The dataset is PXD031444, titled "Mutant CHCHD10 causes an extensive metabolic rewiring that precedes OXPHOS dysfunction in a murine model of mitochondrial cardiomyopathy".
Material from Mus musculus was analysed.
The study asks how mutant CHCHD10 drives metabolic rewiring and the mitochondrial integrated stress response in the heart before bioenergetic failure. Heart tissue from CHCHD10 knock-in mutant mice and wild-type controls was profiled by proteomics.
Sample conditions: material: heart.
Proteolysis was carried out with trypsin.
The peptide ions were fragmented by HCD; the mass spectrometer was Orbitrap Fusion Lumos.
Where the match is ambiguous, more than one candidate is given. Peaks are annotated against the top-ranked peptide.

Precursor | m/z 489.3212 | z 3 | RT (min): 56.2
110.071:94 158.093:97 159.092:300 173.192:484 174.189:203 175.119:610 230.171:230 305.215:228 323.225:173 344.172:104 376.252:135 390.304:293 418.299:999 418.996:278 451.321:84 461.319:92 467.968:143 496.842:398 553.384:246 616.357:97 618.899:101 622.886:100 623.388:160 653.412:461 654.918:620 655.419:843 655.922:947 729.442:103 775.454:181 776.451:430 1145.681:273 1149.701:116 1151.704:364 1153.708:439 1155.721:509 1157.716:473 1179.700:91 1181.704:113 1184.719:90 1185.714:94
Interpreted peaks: 175.12 y1, 616.36 y5, 729.44 y6, 461.32 b3²⁺, 496.84 b4²⁺, 553.38 b5²⁺, 158.09 y1-NH3, 344.17 y2-NH3, 159.09 W immonium, 305.22 whole tag
Top candidate: [+304.2071]-K[+304.2071]IAALWR (prob. 99%)
Modifications: a TMTpro tag on the N-terminus and a TMTpro tag on K1 | Bonds covered: 6 of 6 | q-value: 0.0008 | Source protein: Transcription factor A, mitochondrial (Tfam, P40630) | Residues: 82-88 | Organism: Mus musculus | Residues the ladder does not order: none